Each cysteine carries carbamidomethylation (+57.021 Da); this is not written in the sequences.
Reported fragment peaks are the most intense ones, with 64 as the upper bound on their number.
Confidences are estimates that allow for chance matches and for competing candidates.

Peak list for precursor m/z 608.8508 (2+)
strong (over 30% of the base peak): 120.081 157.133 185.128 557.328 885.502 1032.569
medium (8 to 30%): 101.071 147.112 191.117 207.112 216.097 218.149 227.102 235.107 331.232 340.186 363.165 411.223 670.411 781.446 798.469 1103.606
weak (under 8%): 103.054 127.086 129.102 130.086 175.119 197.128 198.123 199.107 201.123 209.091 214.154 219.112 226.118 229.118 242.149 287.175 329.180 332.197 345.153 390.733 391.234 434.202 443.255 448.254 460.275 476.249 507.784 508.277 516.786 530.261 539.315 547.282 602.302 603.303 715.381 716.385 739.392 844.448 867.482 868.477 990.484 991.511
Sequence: IAFSQIPELAK, probability 99%
Precursor error: +0.6 ppm
Bonds covered: 10 of 10
Measured neutral mass: 1215.687 Da
Fragment assignments:
y5 557.328
imm F 120.081
y8 885.502
b2 185.128
a2 157.133
y9 1032.569
y6 670.411
y10 1103.606
y7 798.469
imm Q 101.071
internal IPE 340.186
internal SQ 216.097
y3 331.232
internal FS-28 207.112
internal FS 235.107
internal PE 227.102
y2 218.149
internal FSQ 363.165
internal PELA 411.223
internal AF-28 191.117
y7-17 781.446
y1 147.112
b3 332.197
internal FSQ-18 345.153
b5 547.282
y1-18 129.102
internal AF 219.112
y1-17 130.086
internal SQI 329.180
y2-17 201.123
internal PE-28 199.107
y9^2+ 516.786
y9-17^2+ 508.277
internal QI-28 214.154
internal AFSQ 434.202
internal FSQI 476.249
y7-18^2+ 390.733
internal PE-18 209.091
y4 460.275
y8-17 868.477
y5-18 539.315
internal QI 242.149
b5-17 530.261
y9-18^2+ 507.784
y8^2+ 443.255

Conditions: Sampled organism(s): Homo sapiens. Recorded for this sample: fraction: 02. These are HCD spectra.